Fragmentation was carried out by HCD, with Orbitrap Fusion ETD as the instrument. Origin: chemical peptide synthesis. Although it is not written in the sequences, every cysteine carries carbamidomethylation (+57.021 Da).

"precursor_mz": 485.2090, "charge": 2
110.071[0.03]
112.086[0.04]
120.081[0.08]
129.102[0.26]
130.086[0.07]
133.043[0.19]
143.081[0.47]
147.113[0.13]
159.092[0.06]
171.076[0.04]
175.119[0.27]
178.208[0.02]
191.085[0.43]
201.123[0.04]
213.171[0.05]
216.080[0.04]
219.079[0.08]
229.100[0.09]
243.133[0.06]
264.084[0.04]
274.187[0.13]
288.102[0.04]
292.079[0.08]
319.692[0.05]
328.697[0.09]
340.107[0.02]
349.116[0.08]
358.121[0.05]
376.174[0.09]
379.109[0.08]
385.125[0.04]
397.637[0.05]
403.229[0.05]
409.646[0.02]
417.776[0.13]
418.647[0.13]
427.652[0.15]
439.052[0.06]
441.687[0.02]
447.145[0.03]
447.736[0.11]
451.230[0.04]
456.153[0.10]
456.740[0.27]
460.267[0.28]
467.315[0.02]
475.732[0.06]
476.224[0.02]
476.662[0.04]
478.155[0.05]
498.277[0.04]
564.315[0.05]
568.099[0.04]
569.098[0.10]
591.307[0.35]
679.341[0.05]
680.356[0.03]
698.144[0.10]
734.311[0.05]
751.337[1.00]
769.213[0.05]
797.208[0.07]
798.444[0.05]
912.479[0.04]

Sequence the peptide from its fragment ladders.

From precursor m/z 485.2090 and charge 2+, the neutral mass comes to 968.403 Da.

Take water plus a proton (19.018) as the start and read the y series from the C-terminus:
y1 175.119: +156.101 = R
y2 274.187: +99.068 = V
y3 460.267: +186.080 = W
y4 591.307: +131.040 = M
y5 751.337: +160.030 = C(+57.02)
Gap between the last y ion and the whole peptide (MH+): 218.07 = possibly A + M(+15.99), or M + S

In the b series, reading runs from the N-terminus and begins at a proton (1.007):
b2 219.079: +218.072 = possibly A + M(+15.99), or M + S
b3 379.109: +160.030 = C(+57.02)

So far the sequence reads [218.072]CMWVR, with masses in place of the unread parts.

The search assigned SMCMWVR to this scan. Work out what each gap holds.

218.072: SM, 218.073 by calculation
Total: 968.403 Da calculated, 968.403 Da from the precursor.

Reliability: 99%
Fragment annotation:
y5	751.34
a2	191.09
y4	591.31
y3	460.27
y1	175.12
imm. C(cam)	133.04
y2	274.19
y5^2	376.17
internal MC	292.08
b3	379.11
b2	219.08
imm. W	159.09
internal CMW	478.16
y5-NH3	734.31
internal MC-CO	264.08
imm. R-NH3	112.09